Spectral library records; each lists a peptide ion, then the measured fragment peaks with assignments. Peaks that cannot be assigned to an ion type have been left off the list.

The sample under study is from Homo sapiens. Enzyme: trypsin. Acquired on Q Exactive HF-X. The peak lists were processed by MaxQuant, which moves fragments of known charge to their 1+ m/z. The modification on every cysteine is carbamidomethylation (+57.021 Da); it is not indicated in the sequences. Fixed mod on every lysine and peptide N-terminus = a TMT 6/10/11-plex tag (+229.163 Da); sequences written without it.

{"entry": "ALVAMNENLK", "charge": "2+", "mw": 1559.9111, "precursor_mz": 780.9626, "peaks": [[230.170, 100, "whole tag"], [273.212, 15, "a1"], [301.207, 36, "b1"], [376.275, 80, "y1"], [386.296, 10, "a2"], [414.291, 44, "b2"], [485.364, 6, "a3"], [489.359, 9, "y2"], [513.359, 34, "b3"], [584.397, 27, "b4"], [603.403, 11, "y3"], [715.437, 8, "b5"], [732.445, 6, "y4"], [829.482, 6, "b6"], [846.488, 11, "y5"], [958.529, 5, "b7"], [977.529, 15, "y6"], [1048.566, 22, "y7"], [1072.564, 8, "b8"], [1130.614, 13, "y8-NH3"], [1147.633, 10, "y8"], [1260.716, 7, "y9"]]}
Match confidence: 0.99

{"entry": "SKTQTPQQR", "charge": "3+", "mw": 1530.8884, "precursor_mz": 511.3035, "peaks": [[101.071, 13, "imm Q"], [112.087, 14, "imm R-NH3"], [158.093, 29, "y1-NH3"], [175.119, 86, "y1"], [230.170, 55, "whole tag"], [286.152, 8, "y2-NH3"], [528.290, 33, "y4"], [629.337, 12, "y5"], [674.461, 11, "b2"], [775.508, 14, "b3"], [903.568, 62, "b4"], [986.604, 10, "b5-H2O"], [1004.617, 100, "b5"]]}
Match confidence: 0.99